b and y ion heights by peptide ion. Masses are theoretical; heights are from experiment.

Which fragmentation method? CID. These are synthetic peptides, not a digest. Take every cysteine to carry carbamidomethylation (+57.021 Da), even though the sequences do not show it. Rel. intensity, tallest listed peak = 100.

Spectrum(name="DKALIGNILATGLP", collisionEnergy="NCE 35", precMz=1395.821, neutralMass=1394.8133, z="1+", msms=[(712.399, 2.0, "b7"), (825.483, 5.0, "b8"), (938.567, 5.0, "b9"), (1009.604, 6.0, "b10"), (1110.652, 11.0, "b11"), (1167.673, 10.0, "b12"), (1280.794, 100.0, "y13")])

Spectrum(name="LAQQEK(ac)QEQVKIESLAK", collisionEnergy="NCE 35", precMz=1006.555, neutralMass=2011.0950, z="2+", msms=[(313.187, 4.0, "b3"), (331.234, 8.0, "y3"), (418.266, 31.0, "y4"), (441.246, 7.0, "b4"), (444.282, 3.0, "y8²⁺"), (499.251, 1.0, "b8²⁺"), (508.311, 2.0, "y9²⁺"), (547.309, 39.0, "y5"), (563.280, 2.0, "b9²⁺"), (570.288, 15.0, "b5"), (572.832, 3.0, "y10²⁺"), (612.815, 2.0, "b10²⁺"), (636.862, 6.0, "y11²⁺"), (660.393, 51.0, "y6"), (676.862, 1.0, "b11²⁺"), (721.914, 20.0, "y12²⁺"), (733.404, 4.0, "b12²⁺"), (740.394, 22.0, "b6"), (786.436, 13.0, "y13²⁺"), (788.488, 98.0, "y7"), (797.925, 15.0, "b13²⁺"), (841.441, 57.0, "b14²⁺"), (850.465, 26.0, "y14²⁺"), (868.452, 25.0, "b7"), (887.556, 27.0, "y8"), (897.983, 12.0, "b15²⁺"), (914.494, 44.0, "y15²⁺"), (933.502, 16.0, "b16²⁺"), (950.013, 21.0, "y16²⁺"), (997.495, 100.0, "b8"), (1015.615, 24.0, "y9"), (1125.553, 21.0, "b9"), (1144.657, 69.0, "y10"), (1224.622, 69.0, "b10"), (1272.716, 54.0, "y11"), (1352.717, 8.0, "b11"), (1442.821, 69.0, "y12"), (1465.801, 49.0, "b12"), (1571.864, 35.0, "y13"), (1594.844, 48.0, "b13"), (1681.875, 8.0, "b14"), (1699.922, 9.0, "y14"), (1794.960, 10.0, "b15"), (1865.997, 4.0, "b16")])

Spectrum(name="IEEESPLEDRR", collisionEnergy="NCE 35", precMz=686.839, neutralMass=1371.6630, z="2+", msms=[(243.134, 6.0, "b2"), (331.220, 84.0, "y2"), (344.690, 5.0, "y5²⁺"), (372.177, 8.0, "b3"), (393.217, 11.0, "y6²⁺"), (436.733, 45.0, "y7²⁺"), (446.247, 14.0, "y3"), (501.219, 34.0, "b4"), (565.775, 100.0, "y9²⁺"), (575.290, 4.0, "y4"), (588.251, 9.0, "b5"), (599.783, 10.0, "b10²⁺"), (630.297, 14.0, "y10²⁺"), (785.426, 7.0, "y6"), (798.388, 5.0, "b7"), (872.458, 4.0, "y7"), (927.431, 10.0, "b8"), (1001.501, 1.0, "y8"), (1042.458, 44.0, "b9"), (1198.559, 9.0, "b10")])

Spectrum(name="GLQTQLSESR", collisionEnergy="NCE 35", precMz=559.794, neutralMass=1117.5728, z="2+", msms=[(171.113, 3.9, "b2"), (175.119, 3.9, "y1"), (262.151, 41.2, "y2"), (299.171, 19.6, "b3"), (391.194, 43.1, "y3"), (400.219, 17.7, "b4"), (474.741, 88.2, "y8²⁺"), (478.226, 98.0, "y4"), (528.278, 45.1, "b5"), (531.283, 3.9, "y9²⁺"), (591.310, 100.0, "y5"), (641.362, 52.9, "b6"), (719.368, 31.4, "y6"), (728.394, 27.4, "b7"), (820.416, 76.5, "y7"), (857.436, 25.5, "b8"), (944.468, 7.8, "b9"), (948.474, 11.8, "y8")])

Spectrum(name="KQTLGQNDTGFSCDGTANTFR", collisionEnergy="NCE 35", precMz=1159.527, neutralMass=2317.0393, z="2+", msms=[(423.235, 4.0, "y3"), (471.293, 3.0, "b4"), (528.314, 2.0, "b5"), (537.278, 6.0, "y4"), (608.315, 6.0, "y5"), (638.275, 1.0, "y11²⁺"), (639.310, 2.0, "b12²⁺"), (656.373, 3.0, "b6"), (709.363, 3.0, "y6"), (766.384, 100.0, "y7"), (770.416, 3.0, "b7"), (881.411, 11.0, "y8"), (885.442, 41.0, "b8"), (924.384, 2.0, "y17²⁺"), (980.926, 1.0, "y18²⁺"), (986.490, 5.0, "b9"), (1031.450, 4.0, "y19²⁺"), (1041.442, 10.0, "y9"), (1043.512, 4.0, "b10"), (1095.479, 11.0, "y20²⁺"), (1128.474, 36.0, "y10"), (1190.580, 7.0, "b11"), (1275.542, 9.0, "y11"), (1277.612, 5.0, "b12"), (1332.564, 19.0, "y12"), (1433.611, 58.0, "y13"), (1437.643, 3.0, "b13"), (1548.638, 10.0, "y14"), (1552.670, 52.0, "b14"), (1662.681, 12.0, "y15"), (1710.739, 2.0, "b16"), (1781.776, 1.0, "b17"), (1790.740, 2.0, "y16"), (1847.761, 13.0, "y17"), (1895.819, 1.0, "b18"), (1960.845, 4.0, "y18")])

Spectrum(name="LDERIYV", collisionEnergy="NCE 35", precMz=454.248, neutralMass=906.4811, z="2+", msms=[(229.118, 32.8, "b2"), (281.150, 47.8, "y2"), (340.192, 7.5, "y5²⁺"), (358.161, 6.0, "b3"), (394.234, 4.5, "y3"), (395.708, 97.0, "b6²⁺"), (397.706, 100.0, "y6²⁺"), (514.262, 10.4, "b4"), (550.335, 11.9, "y4"), (627.346, 67.2, "b5"), (679.377, 76.1, "y5"), (790.409, 97.0, "b6"), (794.404, 32.8, "y6")])

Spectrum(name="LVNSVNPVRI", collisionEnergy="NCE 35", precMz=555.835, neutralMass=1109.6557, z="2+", msms=[(213.160, 12.0, "b2"), (288.203, 10.0, "y2"), (299.687, 1.0, "y5²⁺"), (327.203, 7.0, "b3"), (387.271, 2.0, "y3"), (414.235, 10.0, "b4"), (449.759, 22.0, "y8²⁺"), (484.324, 43.0, "y4"), (490.288, 73.0, "b9²⁺"), (499.293, 30.0, "y9²⁺"), (513.303, 29.0, "b5"), (598.367, 100.0, "y5"), (627.346, 17.0, "b6"), (697.436, 17.0, "y6"), (784.468, 15.0, "y7"), (823.467, 5.0, "b8"), (898.510, 54.0, "y8"), (979.568, 3.0, "b9"), (997.579, 3.0, "y9")])

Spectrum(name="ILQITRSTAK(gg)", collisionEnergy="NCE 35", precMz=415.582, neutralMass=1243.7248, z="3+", msms=[(227.175, 39.0, "b2"), (261.156, 20.0, "y1"), (332.193, 16.0, "y2"), (338.690, 3.0, "y5²⁺"), (355.234, 20.0, "b3"), (363.237, 15.0, "b6²⁺"), (389.214, 26.0, "y6²⁺"), (406.753, 11.0, "b7²⁺"), (433.241, 3.0, "y3"), (445.756, 46.0, "y7²⁺"), (457.277, 11.0, "b8²⁺"), (468.318, 4.0, "b4"), (492.795, 8.0, "b9²⁺"), (509.786, 100.0, "y8²⁺"), (520.273, 10.0, "y4"), (566.328, 51.0, "y9²⁺"), (569.366, 2.0, "b5"), (777.421, 4.0, "y6")])

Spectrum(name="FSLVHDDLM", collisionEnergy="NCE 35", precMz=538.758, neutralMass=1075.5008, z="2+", msms=[(235.108, 5.0, "b2"), (263.142, 7.0, "y2"), (348.192, 2.0, "b3"), (350.177, 1.0, "b6²⁺"), (407.690, 4.0, "b7²⁺"), (421.707, 3.0, "y7²⁺"), (447.260, 4.0, "b4"), (464.232, 14.0, "b8²⁺"), (465.223, 2.0, "y8²⁺"), (493.196, 4.0, "y4"), (584.319, 6.0, "b5"), (630.255, 12.0, "y5"), (699.346, 5.0, "b6"), (729.324, 10.0, "y6"), (814.373, 16.0, "b7"), (842.408, 20.0, "y7"), (927.457, 100.0, "b8"), (929.440, 8.0, "y8")])

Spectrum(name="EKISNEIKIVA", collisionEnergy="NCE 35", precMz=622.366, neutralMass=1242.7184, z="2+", msms=[(189.123, 2.9, "y2"), (258.145, 4.3, "b2"), (371.229, 7.1, "b3"), (430.302, 12.9, "y4"), (471.766, 1.4, "b8²⁺"), (528.308, 15.7, "b9²⁺"), (543.386, 21.4, "y5"), (557.845, 4.3, "y10²⁺"), (572.304, 4.3, "b5"), (577.843, 100.0, "b10²⁺"), (701.346, 7.1, "b6"), (814.430, 8.6, "b7"), (873.504, 14.3, "y8"), (942.525, 11.4, "b8"), (986.588, 12.9, "y9"), (1055.609, 7.1, "b9")])

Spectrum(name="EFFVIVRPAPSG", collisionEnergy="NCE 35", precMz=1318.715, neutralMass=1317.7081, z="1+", msms=[(424.187, 9.0, "b3"), (428.214, 6.0, "y5"), (523.255, 17.0, "b4"), (584.315, 8.0, "y6"), (636.339, 15.0, "b5"), (683.383, 4.0, "y7"), (735.408, 9.0, "b6"), (796.468, 9.0, "y8"), (891.509, 49.0, "b7"), (895.536, 7.0, "y9"), (988.561, 3.0, "b8"), (1042.604, 41.0, "y10"), (1059.599, 15.0, "b9"), (1189.673, 100.0, "y11"), (1243.683, 13.0, "b11")])